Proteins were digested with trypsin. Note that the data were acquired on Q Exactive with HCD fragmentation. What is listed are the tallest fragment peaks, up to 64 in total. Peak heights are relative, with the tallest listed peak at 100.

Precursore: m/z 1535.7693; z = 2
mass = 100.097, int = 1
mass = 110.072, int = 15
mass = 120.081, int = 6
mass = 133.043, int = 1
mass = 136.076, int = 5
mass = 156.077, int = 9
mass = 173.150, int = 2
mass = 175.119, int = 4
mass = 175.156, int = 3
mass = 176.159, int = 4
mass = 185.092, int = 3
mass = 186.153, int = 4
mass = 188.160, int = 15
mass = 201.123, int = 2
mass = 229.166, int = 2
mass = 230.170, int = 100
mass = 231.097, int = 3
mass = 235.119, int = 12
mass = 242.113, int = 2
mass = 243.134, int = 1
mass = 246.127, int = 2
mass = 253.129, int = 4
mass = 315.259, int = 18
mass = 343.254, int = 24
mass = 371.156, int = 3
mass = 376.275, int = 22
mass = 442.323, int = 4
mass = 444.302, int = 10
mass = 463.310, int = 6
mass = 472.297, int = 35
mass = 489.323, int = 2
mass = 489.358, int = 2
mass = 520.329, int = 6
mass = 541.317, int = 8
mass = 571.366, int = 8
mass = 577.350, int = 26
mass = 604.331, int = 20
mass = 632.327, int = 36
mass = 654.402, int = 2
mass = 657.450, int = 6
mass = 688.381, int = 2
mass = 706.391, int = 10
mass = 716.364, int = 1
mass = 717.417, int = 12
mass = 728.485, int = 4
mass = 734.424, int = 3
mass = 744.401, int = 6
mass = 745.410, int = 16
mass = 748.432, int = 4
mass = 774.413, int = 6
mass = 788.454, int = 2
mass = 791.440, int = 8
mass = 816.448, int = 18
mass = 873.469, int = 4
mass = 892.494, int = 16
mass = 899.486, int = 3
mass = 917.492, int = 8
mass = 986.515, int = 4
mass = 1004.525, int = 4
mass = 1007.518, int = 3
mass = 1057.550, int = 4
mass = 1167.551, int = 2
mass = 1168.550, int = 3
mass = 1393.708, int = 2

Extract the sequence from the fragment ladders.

The 2+ precursor at m/z 1535.7693 corresponds to a neutral mass of 3069.524 Da.

The y-ion series, read from the C-terminus, with a start of 19.018 (water plus a proton):
y1 376.275: +357.257 = K(+229.16)
y2 463.310: +87.035 = S
y3 520.329: +57.019 = G
y4 577.350: +57.021 = G
y5 706.391: +129.041 = E
y7 892.494: +186.103 = a gap (could be S + V, in either order)
y8 1007.518: +115.024 = D
y9 1167.551: +160.033 = C(+57.02)
y11 1393.708: +226.157 = possibly L/I + L/I
Delta mass, final y ion to intact peptide (MH+): 1676.82 = a gap (residues unknown)

Beginning at a proton (1.007), read the b ions from the N-terminus:
b1 343.254: +342.247 = L/I with the terminal +229.16
b2 472.297: +129.043 = E
b3 632.327: +160.030 = C(+57.02)
b4 745.410: +113.083 = L/I
b5 816.448: +71.038 = A
b6 917.492: +101.044 = T
b7 1004.525: +87.033 = S

Given the precursor mass, the b ion at 1004.525 and the y ion at 1393.708 break bonds that are 673.31 apart: a gap (residues unknown)

These singly charged ions give only part of the sequence: (+229.16)-LEC(+57.02)LATS(673.31 Da)(226.157 Da)C(+57.02)D(186.103 Da)EGGSK(+229.16). Mass does not tell L from I, so L stands for either.

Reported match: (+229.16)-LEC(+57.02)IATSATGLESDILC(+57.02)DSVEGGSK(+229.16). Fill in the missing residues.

ATGLESD accounts for the 673.31 gap (calc. 673.292).
IL accounts for the 226.157 gap (calc. 226.168).
SV accounts for the 186.103 gap (calc. 186.100).
Calculated mass 3069.525 Da; observed 3069.524 Da.

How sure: near certain, 99%
Annotated peaks: 230.17 (whole tag), 632.33 (b3), 472.30 (b2), 577.35 (y4), 343.25 (b1), 376.28 (y1), 604.33 (a3), 816.45 (b5), 315.26 (a1), 745.41 (b4), 892.49 (y7), 717.42 (a4), 444.30 (a2), 706.39 (y5), 917.49 (b6), 463.31 (y2), 520.33 (y3), 1004.53 (b7), 1057.55 (b8-H2O), 986.52 (b7-H2O), 899.49 (b6-H2O), 1007.52 (y8), 788.45 (a5), 1167.55 (y9), 1393.71 (y11), 688.38 (y5-H2O), 133.04 (immonium C(cam)), 243.13 (int. LE)